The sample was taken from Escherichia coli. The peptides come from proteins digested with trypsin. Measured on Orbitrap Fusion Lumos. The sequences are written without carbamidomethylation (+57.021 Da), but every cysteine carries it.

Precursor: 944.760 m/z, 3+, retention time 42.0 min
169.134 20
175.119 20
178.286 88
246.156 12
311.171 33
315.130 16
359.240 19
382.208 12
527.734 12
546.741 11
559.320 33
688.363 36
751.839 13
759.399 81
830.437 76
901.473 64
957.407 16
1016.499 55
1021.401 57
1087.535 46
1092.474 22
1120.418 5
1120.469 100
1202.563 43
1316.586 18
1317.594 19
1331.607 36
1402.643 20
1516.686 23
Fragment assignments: y1 at 175.119; y2 at 246.156; y3 at 359.240; y5 at 559.320; y6 at 688.363; y7 at 759.399; y8 at 830.437; y9 at 901.473; y10 at 1016.499; y11 at 1087.535; y12 at 1202.563; y13 at 1331.607; y14 at 1402.643; y15 at 1516.686; b8 at 1021.401; b9 at 1120.469; b11 at 1316.586; b17-H2O(2+) at 957.407; a9 at 1092.474; internal PVN at 311.171; internal GEQ at 315.130; internal PVNA at 382.208; b11 iso1 at 1317.594
Putative peptide: YGEQYQHDVPVNAEDADAAAEAELAR
P(correct): 99%
Other contenders: nothing close
PTMs: none; Bonds covered: 16 of 25; Protein match: DNA translocase FtsK (ftsK, Q8X5H9); Location: 663-688; Species: Escherichia coli; Neutral mass: 2831.258 Da